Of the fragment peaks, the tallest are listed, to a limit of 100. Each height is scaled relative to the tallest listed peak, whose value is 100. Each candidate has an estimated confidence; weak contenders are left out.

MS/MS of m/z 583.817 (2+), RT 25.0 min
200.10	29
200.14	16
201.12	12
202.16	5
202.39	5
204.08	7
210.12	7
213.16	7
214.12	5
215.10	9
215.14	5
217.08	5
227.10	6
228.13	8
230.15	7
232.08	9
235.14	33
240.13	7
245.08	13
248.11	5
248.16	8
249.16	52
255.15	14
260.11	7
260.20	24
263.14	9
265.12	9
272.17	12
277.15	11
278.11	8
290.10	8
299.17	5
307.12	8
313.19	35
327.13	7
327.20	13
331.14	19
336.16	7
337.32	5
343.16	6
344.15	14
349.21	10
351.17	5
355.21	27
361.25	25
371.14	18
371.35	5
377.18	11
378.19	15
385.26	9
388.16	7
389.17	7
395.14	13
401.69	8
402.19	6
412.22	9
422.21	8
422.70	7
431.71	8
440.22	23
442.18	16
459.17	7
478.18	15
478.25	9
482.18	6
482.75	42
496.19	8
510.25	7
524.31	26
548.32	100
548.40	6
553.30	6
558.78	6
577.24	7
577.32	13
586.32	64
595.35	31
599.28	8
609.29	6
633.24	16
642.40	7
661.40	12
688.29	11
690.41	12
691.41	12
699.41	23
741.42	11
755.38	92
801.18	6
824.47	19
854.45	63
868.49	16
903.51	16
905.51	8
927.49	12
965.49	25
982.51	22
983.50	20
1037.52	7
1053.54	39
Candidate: IAQVC[Carbamidomethyl]AYTLK, probability 0.99
Modified residues: carbamidomethylation on C5; Elemental formula: C52H87N13O15S; Theoretical neutral mass: 1165.6165 Da; Cleavages seen: 8 of 9; Measured neutral mass: 1165.619 Da; Residues whose order the peaks leave open: L9-K10
What each peak is:
  755.38 y6
  854.45 y7
  482.75 y8-H2O^2+
  1053.54 y9
  313.19 b3
  595.35 y5
  524.31 y4
  965.49 y8-NH3
  361.25 y3
  260.20 y2
  982.51 y8
  331.14 VC[Carbamidomethyl]A internal
  378.19 y6^2+
  395.14 C[Carbamidomethyl]AY internal
  496.19 C[Carbamidomethyl]AYT internal
  336.16 AYT internal
  388.16 QVC[Carbamidomethyl] internal
  299.17 AQV internal
Probably co-isolated: VYNVIVETTK (2+, m/z 583.33): y2 248.16, b2 263.14, y3 349.21, b3 377.18, y4 478.25, y5 577.32, y6 690.41, y8 903.51

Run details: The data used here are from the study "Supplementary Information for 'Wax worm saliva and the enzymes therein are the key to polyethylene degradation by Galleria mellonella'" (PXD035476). Source species: Galleria mellonella. Sample details: material: saliva; time: larva; medium: beeswax. For digestion, trypsin was used. The instrument in this experiment was Q Exactive HF.